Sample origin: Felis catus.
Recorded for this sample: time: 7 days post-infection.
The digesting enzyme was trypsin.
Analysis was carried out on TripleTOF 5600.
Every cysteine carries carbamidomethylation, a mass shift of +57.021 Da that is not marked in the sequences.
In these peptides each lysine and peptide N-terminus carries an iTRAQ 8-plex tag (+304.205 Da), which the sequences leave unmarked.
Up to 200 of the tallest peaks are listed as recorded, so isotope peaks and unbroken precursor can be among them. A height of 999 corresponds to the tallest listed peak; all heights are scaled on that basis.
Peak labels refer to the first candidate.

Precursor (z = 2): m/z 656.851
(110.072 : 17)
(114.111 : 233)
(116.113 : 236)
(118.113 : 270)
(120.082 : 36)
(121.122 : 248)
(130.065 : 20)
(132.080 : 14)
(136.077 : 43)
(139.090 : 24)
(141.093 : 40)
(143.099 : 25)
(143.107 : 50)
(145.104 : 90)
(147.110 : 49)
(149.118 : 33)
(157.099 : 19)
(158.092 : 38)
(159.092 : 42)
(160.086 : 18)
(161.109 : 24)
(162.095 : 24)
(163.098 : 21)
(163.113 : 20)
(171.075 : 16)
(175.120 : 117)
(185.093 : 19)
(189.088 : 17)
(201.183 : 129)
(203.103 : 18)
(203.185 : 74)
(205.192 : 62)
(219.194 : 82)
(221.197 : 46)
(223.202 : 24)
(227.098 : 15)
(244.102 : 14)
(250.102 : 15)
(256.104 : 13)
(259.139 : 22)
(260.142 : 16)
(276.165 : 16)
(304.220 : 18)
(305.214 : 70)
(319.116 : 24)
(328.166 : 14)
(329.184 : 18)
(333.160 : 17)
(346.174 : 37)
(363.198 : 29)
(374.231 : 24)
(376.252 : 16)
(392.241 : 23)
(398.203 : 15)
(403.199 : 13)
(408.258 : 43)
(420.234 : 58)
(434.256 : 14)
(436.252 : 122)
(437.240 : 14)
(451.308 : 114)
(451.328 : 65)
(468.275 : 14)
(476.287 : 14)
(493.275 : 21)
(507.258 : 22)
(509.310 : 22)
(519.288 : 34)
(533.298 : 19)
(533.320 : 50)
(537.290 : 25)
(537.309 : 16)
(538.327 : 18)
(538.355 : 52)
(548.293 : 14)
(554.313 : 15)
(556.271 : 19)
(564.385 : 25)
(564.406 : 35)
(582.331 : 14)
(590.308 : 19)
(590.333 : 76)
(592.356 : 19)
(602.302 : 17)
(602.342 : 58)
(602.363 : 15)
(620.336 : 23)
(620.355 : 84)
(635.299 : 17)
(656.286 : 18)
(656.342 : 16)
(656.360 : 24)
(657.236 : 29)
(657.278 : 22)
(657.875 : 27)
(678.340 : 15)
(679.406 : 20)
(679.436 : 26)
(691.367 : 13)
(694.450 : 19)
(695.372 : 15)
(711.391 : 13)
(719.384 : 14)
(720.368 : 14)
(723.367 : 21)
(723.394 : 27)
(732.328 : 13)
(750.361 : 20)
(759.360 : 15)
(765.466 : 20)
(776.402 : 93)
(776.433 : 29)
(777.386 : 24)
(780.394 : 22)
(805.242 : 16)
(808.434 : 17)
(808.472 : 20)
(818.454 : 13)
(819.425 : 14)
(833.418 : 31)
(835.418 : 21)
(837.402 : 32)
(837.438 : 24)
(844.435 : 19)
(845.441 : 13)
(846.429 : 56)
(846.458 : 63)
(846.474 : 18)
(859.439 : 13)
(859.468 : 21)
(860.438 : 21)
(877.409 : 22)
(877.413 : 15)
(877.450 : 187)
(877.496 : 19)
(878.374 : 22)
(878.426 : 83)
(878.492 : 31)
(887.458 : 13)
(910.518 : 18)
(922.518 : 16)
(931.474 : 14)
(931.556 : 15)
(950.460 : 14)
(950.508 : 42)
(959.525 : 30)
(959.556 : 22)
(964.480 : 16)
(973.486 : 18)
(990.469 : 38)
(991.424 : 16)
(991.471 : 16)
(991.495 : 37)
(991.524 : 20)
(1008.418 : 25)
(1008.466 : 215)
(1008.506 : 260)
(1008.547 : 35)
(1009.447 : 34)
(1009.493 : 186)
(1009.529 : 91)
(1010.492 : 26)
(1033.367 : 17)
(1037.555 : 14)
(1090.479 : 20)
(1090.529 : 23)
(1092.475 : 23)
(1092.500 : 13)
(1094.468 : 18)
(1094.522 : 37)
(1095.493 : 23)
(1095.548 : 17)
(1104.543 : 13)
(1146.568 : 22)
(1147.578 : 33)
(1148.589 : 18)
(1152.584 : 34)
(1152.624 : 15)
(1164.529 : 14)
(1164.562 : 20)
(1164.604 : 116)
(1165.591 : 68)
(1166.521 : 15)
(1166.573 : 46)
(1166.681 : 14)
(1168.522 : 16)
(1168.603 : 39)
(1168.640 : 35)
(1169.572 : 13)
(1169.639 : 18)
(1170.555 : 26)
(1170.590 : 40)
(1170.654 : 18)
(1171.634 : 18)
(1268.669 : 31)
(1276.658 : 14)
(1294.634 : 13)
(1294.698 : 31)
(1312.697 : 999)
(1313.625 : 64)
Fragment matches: 114.111: tag reporter; 116.113: tag reporter; 118.113: tag reporter; 121.122: tag reporter; 158.092: y1-17; 159.092: Imm-W; 175.120: y1; 259.139: y2-17; 276.165: y2; 305.214: intact tag; 346.174: y3-17; 363.198: y3; 408.258: a1; 436.252: b1; 476.287: y4; 509.310: a2; 519.288: b2-18; 533.298: y5; 537.290: b2; 590.333: y6; 695.372: a3; 723.367: b3; 776.402: y7; 780.394: b4; 819.425: b5-18; 837.438: b5; 859.439: y8-18; 860.438: y8-17; 877.450: y8; 950.508: b6; 1037.555: b7; 1312.697: precursor
Candidate: MTWGGLSTR
Confidence in the match: very high
Lower-ranked matches: n/a
Modifications: only the fixed ones
Theoretical neutral mass: 1311.6912 Da
Backbone bonds with an ion: 8 of 8
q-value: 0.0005
Precursor neutral mass: 1311.687 Da